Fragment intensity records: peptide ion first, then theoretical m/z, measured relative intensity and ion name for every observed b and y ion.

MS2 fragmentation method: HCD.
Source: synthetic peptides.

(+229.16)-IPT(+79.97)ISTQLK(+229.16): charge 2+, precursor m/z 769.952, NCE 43
343.254	999	b1
376.276	629	y1
440.307	30	b2
489.360	380	y2
617.418	160	y3
718.466	160	y4
805.498	210	y5
918.582	80	y6

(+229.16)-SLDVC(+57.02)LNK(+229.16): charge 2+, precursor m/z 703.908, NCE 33
317.202	250	b1
376.276	375	y1
430.286	250	b2
490.319	250	y2
545.313	999	b3
603.403	125	y3
644.382	250	b4
763.433	375	y4
804.412	125	b5
862.502	500	y5
977.529	125	y6

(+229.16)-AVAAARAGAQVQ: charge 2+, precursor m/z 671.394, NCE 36
147.076	500	y1
246.145	310	y2
301.207	999	b1
374.203	30	y3
385.248	190	b6++
400.276	500	b2
420.766	40	b7++
445.241	10	y4
449.277	40	b8++
471.313	280	b3
484.796	90	b9++
542.350	240	b4
548.825	849	b10++
573.299	20	y6
598.359	450	b11++
613.387	150	b5
729.400	40	y7
769.488	20	b6
800.437	70	y8
871.474	120	y9
942.512	320	y10
968.584	40	b9
1041.580	300	y11
1096.642	70	b10
1195.711	30	b11

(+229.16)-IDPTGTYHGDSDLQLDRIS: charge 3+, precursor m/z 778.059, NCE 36
110.071	963	H immonium
343.254	182	b1
375.235	345	y3
458.281	999	b2
490.262	73	y4
555.334	36	b3
557.790	145	b8++
586.301	109	b9++
603.346	91	y5
643.814	73	b10++
656.382	182	b4
678.331	327	y12++
687.330	36	b11++
713.403	254	b5
731.405	127	y6
744.844	254	b12++
759.863	36	y13++
801.386	91	b13++
814.451	472	b6
844.489	363	y7
937.948	91	y17++
959.516	164	y8
977.514	345	b7
1046.548	272	y9
1161.575	127	y10
1218.596	472	y11
1355.655	73	y12

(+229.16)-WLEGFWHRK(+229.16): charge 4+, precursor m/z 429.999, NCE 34
266.692	30	y2++
285.843	10	y4+++
334.866	20	y5+++
335.222	170	y3++
353.873	40	y6+++
376.276	70	y1
416.250	420	b1
428.261	400	y4++
501.795	150	y5++
529.334	400	b2
530.306	999	y6++
594.827	340	y7++
658.376	50	b3
715.398	60	b4

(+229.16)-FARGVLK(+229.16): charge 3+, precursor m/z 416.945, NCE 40
245.184	20	y2++
302.692	180	b3++
331.203	80	b4++
376.276	999	y1
377.239	400	b1
380.737	70	b5++
436.798	90	y6++
437.279	110	b6++
448.276	350	b2
489.360	839	y2
645.450	240	y4
873.551	40	b6

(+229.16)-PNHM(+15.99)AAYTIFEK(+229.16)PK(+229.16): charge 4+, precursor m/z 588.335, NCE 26
289.666	160	b3++
363.184	559	b4++
376.276	220	y1
398.702	579	b5++
415.797	150	y3++
434.221	909	b6++
441.266	60	b2
473.328	320	y2
480.318	300	y4++
495.302	130	y8+++
515.753	360	b7++
553.852	909	y5++
566.276	240	b8++
578.325	290	b3
591.672	80	y11+++
610.394	579	y6++
622.818	140	b9++
626.671	190	b12+++
637.359	60	y12+++
660.918	999	y7++
742.450	819	y8++
777.968	490	y9++
813.487	380	y10++

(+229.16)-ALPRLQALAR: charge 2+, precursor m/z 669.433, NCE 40
175.119	999	y1
246.156	40	y2
301.207	470	b1
390.768	30	b5++
414.291	340	b2
430.277	50	y4
454.798	30	b6++
462.791	100	y8++
490.316	70	b7++
519.333	60	y9++
546.858	90	b8++
558.336	60	y5
582.377	50	b9++
671.420	160	y6
924.574	40	y8
979.625	50	b7
1092.709	110	b8

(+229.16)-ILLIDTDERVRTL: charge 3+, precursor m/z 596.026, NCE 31
132.102	20	y1
233.150	20	y2
322.714	100	y5++
343.254	70	b1
387.235	999	y6++
389.251	10	y3
444.749	10	y7++
456.338	80	b2
488.319	30	y4
495.272	709	y8++
552.786	10	y9++
569.422	190	b3
649.880	30	b9++
665.870	20	y11++
682.506	60	b4
722.412	70	y12++
797.533	310	b5
898.581	10	b6
1013.608	220	b7
1142.651	10	b8

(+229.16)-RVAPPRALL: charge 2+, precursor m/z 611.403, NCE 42
132.102	150	y1
245.186	266	y2
327.218	616	b4++
375.745	283	b5++
386.271	816	b1
453.795	999	b6++
485.340	183	b2
489.314	333	b7++
545.856	266	b8++
556.377	283	b3
569.377	100	y5
666.430	533	y6
737.467	599	y7
750.482	150	b5
836.535	982	y8

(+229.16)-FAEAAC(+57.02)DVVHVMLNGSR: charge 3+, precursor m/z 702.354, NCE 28
175.119	70	y1
319.172	40	y3
377.239	50	b1
433.215	120	y4
457.237	829	y8++
506.771	220	y9++
546.299	180	y5
556.306	230	y10++
577.318	110	b3
613.819	30	y11++
648.355	180	b4
665.327	999	b10++
677.340	789	y6
693.834	50	y12++
714.861	629	b11++
719.393	310	b5
729.353	20	y13++
764.872	40	y14++
776.408	729	y7
780.381	170	b12++
836.923	110	b13++
879.423	60	b6
893.945	50	b14++
913.467	709	y8
922.455	40	b15++
965.971	20	b16++
994.450	509	b7
1012.536	220	y9
1093.519	310	b8
1192.587	430	b9
1226.631	20	y11